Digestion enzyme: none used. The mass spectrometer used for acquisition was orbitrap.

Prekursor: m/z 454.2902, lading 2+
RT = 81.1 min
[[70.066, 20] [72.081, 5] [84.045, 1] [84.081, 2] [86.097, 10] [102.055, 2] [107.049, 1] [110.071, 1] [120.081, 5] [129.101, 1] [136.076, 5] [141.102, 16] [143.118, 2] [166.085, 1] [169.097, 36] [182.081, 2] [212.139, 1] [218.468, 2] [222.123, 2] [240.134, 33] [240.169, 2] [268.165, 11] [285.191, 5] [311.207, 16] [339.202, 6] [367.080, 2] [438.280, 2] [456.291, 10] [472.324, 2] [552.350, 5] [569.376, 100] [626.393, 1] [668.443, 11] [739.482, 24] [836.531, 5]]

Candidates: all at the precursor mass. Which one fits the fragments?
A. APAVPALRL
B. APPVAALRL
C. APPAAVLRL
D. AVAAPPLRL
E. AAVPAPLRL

Answer: A
Matching b and y ions: 9 for A, 4 for B, 3 for C, 1 for D and 4 for E.

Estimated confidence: 99%
Annotation:
70.07,imm(P)
72.08,imm(V)
86.10,imm(L/I)
141.10,a2+
169.10,b2+
212.14,a3+
222.12,b3-H2O+
240.13,b3+
268.17,int(PAV)
285.19,y5++
311.21,a4+
339.20,b4+
438.28,int(PALR)
472.32,y4+
552.35,y5-NH3+
569.38,y5+
668.44,y6+
739.48,y7+
836.53,y8+